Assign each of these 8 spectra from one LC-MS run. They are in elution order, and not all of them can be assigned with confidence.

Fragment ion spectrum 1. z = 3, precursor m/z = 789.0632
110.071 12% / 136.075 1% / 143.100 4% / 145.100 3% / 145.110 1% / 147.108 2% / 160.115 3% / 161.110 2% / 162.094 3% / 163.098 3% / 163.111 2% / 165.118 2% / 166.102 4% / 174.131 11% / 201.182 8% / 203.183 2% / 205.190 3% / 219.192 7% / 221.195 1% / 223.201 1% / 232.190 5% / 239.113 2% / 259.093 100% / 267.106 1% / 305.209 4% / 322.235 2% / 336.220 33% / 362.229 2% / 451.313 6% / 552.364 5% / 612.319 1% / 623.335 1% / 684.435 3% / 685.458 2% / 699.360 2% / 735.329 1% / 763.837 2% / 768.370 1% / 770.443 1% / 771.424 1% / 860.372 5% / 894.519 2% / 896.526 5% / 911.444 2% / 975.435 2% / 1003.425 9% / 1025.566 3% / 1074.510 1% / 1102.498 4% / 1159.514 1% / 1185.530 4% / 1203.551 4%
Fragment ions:
  451.313 y1 +K[+304.2054]
  552.364 y2 +T
  896.526 y6
  1025.566 y7 +E
  362.229 b1 +[+304.2054]-G
  612.319 b3 +SY
  699.360 b4 +S
  860.372 b5 +C[+58.0055]
  1003.425 b6 +E[+14.0157]
  1102.498 b7 +V
  1203.551 b8 +T
  735.329 b10++ +HE
  763.837 b11++ +G
  623.335 y9-H2O++
  1185.530 b8-H2O
  975.435 a6
  110.071 immonium H
  136.075 immonium Y
  305.209 tag ion
Proposed peptide: [+304.2054]-GSYSC[+58.0055]E[+14.0157]VTHEGSTVTK[+304.2054]
Certainty: 40%

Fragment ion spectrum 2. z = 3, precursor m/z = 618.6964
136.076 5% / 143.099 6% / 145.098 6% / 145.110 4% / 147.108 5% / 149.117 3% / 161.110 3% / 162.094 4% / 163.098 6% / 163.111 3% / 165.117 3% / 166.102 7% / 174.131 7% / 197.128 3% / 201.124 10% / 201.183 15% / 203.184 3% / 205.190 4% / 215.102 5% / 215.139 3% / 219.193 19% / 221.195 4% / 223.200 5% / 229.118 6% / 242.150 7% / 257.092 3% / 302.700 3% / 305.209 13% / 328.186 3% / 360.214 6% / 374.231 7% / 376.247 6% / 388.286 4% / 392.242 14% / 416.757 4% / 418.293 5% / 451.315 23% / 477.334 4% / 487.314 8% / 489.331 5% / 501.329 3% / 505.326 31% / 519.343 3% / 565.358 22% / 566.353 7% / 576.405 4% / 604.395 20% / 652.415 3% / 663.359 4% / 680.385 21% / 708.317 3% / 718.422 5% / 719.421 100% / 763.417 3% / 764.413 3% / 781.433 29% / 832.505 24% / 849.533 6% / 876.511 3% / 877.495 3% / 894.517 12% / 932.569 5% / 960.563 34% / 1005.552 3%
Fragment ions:
  451.315 y1 +K[iTRAQ8plex]
  565.358 y2 +N
  680.385 y3 +N[Deamidated]
  781.433 y4 +T
  894.517 y5 +L
  392.242 b1 +[iTRAQ8plex]-S
  505.326 b2 +L
  604.395 b3 +V
  719.421 b4 +D
  832.505 b5 +L
  960.563 b6 +Q
  663.359 y3-NH3
  763.417 y4-H2O
  764.413 y4-NH3
  876.511 y5-H2O
  877.495 y5-NH3
  1005.552 y6-NH3
  487.314 b2-H2O
  477.334 a2
  576.405 a3
  932.569 a6
  197.128 internal LT-H2O
  201.124 internal DL-CO
  215.102 internal VD
  215.139 internal LT
  229.118 internal DL
  242.150 internal LQ
  328.186 internal LVD
  305.209 tag ion
Proposed peptide: [iTRAQ8plex]-SLVDLQLTN[Deamidated]NK[iTRAQ8plex]
Certainty: 80%
Next best: [iTRAQ8plex]-SLVDLQLTNN[Deamidated]K[iTRAQ8plex] (15%)
Organism: Bos taurus

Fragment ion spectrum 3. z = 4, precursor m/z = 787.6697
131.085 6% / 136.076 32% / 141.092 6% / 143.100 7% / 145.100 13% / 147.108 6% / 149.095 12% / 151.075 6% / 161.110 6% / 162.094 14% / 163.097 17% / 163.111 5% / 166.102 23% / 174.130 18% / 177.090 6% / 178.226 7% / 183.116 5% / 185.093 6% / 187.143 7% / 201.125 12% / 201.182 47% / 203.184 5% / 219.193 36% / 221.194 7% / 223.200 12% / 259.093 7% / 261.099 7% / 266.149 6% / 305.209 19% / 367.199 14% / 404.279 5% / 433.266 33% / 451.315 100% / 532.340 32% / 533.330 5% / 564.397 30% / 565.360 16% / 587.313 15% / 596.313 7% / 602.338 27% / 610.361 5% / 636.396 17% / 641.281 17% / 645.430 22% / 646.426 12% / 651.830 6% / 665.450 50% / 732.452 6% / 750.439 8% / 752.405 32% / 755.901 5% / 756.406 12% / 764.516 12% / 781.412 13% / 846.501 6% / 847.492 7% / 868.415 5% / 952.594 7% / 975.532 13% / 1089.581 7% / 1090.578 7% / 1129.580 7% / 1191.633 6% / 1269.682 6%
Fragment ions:
  451.315 y1 +K[iTRAQ8plex]
  564.397 y2 +I
  665.450 y3 +T
  764.516 y4 +V
  952.594 y6 +ST
  433.266 b1 +[iTRAQ8plex]-Q
  532.340 b2 +V
  645.430 b3 +L
  732.452 b4 +S
  846.501 b5 +N
  975.532 b6 +E
  1089.581 b7 +N
  136.076 immonium Y
  305.209 tag ion
  1090.578 b7 13C
Proposed peptide: [iTRAQ8plex]-QVLSNENTQLNSNN[Deamidated]GYLSTVTIK[iTRAQ8plex] as its M+1 isotope
Certainty: 50%
Next best: [iTRAQ8plex]-QVLSNENTQLN[Deamidated]SNNGYLSTVTIK[iTRAQ8plex] as its M+1 isotope (10%); [iTRAQ8plex]-QVLSNENTQLNSN[Deamidated]NGYLSTVTIK[iTRAQ8plex] as its M+1 isotope (10%); [iTRAQ8plex]-QVLSNEN[Deamidated]TQLNSNNGYLSTVTIK[iTRAQ8plex] as its M+1 isotope (10%)
Organism: Bos taurus

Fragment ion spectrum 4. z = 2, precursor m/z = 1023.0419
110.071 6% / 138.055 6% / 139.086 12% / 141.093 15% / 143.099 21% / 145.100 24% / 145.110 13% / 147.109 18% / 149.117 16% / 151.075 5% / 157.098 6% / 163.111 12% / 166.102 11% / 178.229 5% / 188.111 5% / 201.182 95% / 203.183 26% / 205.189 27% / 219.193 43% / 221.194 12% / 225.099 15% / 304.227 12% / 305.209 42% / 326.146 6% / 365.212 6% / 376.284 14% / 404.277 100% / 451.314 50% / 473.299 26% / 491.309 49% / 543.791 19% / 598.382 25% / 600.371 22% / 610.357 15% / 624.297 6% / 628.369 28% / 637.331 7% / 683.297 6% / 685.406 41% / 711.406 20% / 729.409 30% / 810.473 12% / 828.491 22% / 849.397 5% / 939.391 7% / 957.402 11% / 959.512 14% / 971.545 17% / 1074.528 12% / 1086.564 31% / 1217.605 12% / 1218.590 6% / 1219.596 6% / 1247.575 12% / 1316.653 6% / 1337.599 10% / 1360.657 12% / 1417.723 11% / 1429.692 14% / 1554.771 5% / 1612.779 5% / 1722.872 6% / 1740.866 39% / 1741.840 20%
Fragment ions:
  451.314 y1 +K[+304.2054]
  598.382 y2 +F
  685.406 y3 +S
  959.512 y5 +C[+58.0055]L
  1074.528 y6 +D
  1217.605 y7 +E[+14.0157]
  1316.653 y8 +V
  1417.723 y9 +T
  1554.771 y10 +H
  404.277 b1 +[+304.2054]-V
  491.309 b2 +S
  628.369 b3 +H
  729.409 b4 +T
  828.491 b5 +V
  971.545 b6 +E[+14.0157]
  1086.564 b7 +D
  543.791 b7++
  1247.575 b8 +C[+58.0055]
  624.297 b8++
  1360.657 b9 +L
  473.299 b2-H2O
  610.357 b3-H2O
  711.406 b4-H2O
  810.473 b5-H2O
  1429.692 b10-H2O
  376.284 a1
  600.371 a3
  326.146 internal SHT
  110.071 immonium H
  305.209 tag ion
Proposed peptide: [+304.2054]-VSHTVE[+14.0157]DC[+58.0055]LSFK[+304.2054]
Certainty: 40%

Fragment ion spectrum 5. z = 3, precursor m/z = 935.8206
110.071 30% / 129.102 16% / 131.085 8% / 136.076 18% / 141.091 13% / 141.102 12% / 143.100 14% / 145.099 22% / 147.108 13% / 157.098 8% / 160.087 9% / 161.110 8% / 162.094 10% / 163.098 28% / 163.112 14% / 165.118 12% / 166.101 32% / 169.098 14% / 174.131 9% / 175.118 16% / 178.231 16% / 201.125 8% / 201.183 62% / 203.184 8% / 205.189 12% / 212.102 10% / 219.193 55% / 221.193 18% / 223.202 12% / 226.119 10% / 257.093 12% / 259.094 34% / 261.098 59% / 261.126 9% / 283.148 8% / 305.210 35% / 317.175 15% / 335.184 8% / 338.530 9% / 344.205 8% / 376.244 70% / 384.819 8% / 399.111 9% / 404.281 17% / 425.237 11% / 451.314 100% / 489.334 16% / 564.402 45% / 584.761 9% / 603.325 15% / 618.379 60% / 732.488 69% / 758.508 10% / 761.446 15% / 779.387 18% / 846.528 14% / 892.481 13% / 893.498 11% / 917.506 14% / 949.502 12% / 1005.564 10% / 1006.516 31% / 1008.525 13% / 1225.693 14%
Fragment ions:
  451.314 y1 +K[+304.2054]
  564.402 y2 +L
  732.488 y4 +PA
  846.528 y5 +N
  376.244 b1 +[+304.2054]-A
  489.334 b2 +L
  618.379 b3 +E
  779.387 b4 +C[+58.0055]
  892.481 b5 +L
  136.076 immonium Y
  305.210 tag ion
Proposed peptide: [+304.2054]-ALEC[+58.0055]LAC[+58.0055]ITGGGNTAYNPALK[+304.2054] as its M+1 isotope
Certainty: 85%
Organism: Bos taurus

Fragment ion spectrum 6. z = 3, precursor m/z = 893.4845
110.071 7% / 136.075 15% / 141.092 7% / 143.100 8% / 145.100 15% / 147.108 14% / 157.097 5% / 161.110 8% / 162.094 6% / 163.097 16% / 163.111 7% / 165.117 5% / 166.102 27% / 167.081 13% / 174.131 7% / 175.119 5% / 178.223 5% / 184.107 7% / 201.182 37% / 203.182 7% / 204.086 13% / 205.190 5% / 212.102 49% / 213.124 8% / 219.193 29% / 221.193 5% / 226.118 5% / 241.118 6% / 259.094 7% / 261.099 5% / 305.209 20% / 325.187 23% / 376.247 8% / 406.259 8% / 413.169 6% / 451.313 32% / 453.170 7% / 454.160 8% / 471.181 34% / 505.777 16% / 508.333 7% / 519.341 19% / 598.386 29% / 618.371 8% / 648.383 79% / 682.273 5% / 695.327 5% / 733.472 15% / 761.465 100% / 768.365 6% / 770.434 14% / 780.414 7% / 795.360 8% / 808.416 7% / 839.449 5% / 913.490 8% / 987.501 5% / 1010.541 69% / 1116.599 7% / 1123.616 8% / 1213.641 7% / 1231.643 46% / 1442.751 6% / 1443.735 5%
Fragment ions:
  451.313 y1 +K[iTRAQ8plex]
  598.386 y2 +F
  770.434 y4 +GD
  913.490 y5 +E[Methyl]
  1010.541 y6 +P
  505.777 y6++
  1123.616 y7 +I
  406.259 b1 +[iTRAQ8plex]-T
  519.341 b2 +L
  648.383 b3 +E
  761.465 b4 +I
  1116.599 b8
  1231.643 b9 +D
  1442.751 b11 +PN
  1213.641 b9-H2O
  733.472 a4
  184.107 internal PN-CO
  212.102 internal PN
  213.124 internal PE[Methyl]-CO
  241.118 internal PE[Methyl]
  325.187 internal PNI
  471.181 internal PGNSD
  305.209 tag ion
Proposed peptide: [iTRAQ8plex]-TLEIPGNSDPNIIPE[Methyl]GDFK[iTRAQ8plex]
Certainty: 90%
Mods: an iTRAQ 8-plex tag on the N-terminus, methylation on E15 and an iTRAQ 8-plex tag on K19 | Error: -4.0 ppm | Share of listed intensity explained: 62%

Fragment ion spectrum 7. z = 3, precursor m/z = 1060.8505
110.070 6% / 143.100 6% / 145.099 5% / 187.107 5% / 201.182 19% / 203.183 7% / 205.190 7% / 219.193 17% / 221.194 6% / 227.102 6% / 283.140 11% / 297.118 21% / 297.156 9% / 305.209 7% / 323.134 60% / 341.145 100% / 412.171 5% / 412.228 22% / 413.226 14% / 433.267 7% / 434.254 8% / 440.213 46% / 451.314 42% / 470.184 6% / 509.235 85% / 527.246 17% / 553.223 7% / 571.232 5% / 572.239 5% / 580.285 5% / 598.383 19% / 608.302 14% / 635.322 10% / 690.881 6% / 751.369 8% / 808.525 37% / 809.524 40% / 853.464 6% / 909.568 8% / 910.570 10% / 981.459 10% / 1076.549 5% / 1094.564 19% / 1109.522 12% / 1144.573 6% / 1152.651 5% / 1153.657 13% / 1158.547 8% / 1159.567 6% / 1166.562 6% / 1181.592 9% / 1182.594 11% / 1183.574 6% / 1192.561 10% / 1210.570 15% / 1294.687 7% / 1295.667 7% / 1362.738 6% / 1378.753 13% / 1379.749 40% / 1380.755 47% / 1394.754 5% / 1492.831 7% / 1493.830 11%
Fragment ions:
  1158.547 y10
  434.254 b1 +[iTRAQ8plex]-E
  751.369 b4 +TTD
  981.459 b6 +TE
  1109.522 b7 +Q
  1210.570 b8 +T
  1181.592 y11-CH4SO
  1192.561 b8-H2O
  305.209 tag ion
  1182.594 y11-CH4SO 13C
Proposed peptide: [iTRAQ8plex]-ETTDTEQTPGQEVVLSPGSFM[Oxidation]SITFR as its M+3 isotope
Certainty: 20%
Next best: [iTRAQ8plex]-ETTDTEQTPGQ[Deamidated]EVVLSPGSFM[Oxidation]SITFR as its M+2 isotope (20%); [iTRAQ8plex]-ETTDTEQTPGQEVVLSP[Oxidation]GSFMSITFR as its M+3 isotope (15%)

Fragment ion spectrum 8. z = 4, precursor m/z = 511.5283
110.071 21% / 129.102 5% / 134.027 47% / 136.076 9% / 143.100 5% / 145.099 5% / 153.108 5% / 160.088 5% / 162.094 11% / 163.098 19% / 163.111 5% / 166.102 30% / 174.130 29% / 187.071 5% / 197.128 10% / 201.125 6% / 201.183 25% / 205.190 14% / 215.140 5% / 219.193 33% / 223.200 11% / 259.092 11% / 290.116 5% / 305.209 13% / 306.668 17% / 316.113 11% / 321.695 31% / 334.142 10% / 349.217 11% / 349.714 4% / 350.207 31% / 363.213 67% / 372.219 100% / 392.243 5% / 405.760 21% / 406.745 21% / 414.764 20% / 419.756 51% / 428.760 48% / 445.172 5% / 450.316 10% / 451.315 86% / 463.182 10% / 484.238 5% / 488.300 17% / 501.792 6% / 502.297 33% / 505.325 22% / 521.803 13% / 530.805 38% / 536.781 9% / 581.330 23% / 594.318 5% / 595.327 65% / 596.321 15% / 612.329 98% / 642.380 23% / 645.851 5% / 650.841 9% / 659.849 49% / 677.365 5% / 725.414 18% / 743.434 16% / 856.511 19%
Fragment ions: -
Proposed peptide: no reliable match

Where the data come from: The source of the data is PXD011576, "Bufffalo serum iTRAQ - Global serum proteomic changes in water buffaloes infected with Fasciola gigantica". Origin (species): Bos taurus. Conditions of this sample: material: serum; extract: abundant protein depletion (ProteoMiner), tryptic peptides. The peptides result from digestion with trypsin. Acquired on LTQ Orbitrap with HCD.